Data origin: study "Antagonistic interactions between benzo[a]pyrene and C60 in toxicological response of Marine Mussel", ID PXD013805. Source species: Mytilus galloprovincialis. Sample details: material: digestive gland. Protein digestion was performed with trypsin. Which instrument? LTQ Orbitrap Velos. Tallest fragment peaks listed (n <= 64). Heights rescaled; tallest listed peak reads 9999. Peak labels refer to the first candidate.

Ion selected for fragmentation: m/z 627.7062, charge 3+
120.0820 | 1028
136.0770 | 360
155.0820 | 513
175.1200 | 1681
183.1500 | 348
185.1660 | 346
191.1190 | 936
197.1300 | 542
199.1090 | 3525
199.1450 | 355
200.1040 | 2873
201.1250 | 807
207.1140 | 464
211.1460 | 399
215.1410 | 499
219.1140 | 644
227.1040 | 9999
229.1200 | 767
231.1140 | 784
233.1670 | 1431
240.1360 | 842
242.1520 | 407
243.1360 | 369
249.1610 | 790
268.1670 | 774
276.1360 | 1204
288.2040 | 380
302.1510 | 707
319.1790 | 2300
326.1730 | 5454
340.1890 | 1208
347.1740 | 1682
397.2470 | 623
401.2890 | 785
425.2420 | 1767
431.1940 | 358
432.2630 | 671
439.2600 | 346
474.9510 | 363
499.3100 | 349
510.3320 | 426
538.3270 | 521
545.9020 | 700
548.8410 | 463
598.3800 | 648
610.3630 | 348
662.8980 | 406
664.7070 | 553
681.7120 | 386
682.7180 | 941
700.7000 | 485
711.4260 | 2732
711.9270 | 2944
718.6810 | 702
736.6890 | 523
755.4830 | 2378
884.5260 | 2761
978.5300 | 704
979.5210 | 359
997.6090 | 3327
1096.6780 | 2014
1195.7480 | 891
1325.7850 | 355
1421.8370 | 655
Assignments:
175.1200 → y1
288.2040 → y2
401.2890 → y3
755.4830 → y6
884.5260 → y7
997.6090 → y8
499.3100 → y8^2+
1096.6780 → y9
548.8410 → y9^2+
1195.7480 → y10
598.3800 → y10^2+
662.8980 → y11^2+
1421.8370 → y12
711.4260 → y12^2+
200.1040 → b3
347.1740 → b4
610.3630 → y5-17
319.1790 → a4
276.1360 → int(GAF)
326.1730 → int(PEV)
340.1890 → int(IPE)
425.2420 → int(PEVV)
439.2600 → int(IPEV)
538.3270 → int(PEVVL)
120.0820 → imm(F)
711.9270 → y12^2+ iso1
Assignment: AGAFIPEVVLEKPELIR
Assignment confidence: confident
Molecular formula: C88H145N21O24 | Theoretical neutral mass: 1880.0771 Da | Backbone bonds with an ion: 12 of 16 | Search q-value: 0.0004 | Observed mass: 1880.097 Da | Order not shown by the fragments: A1-A3, K12-E14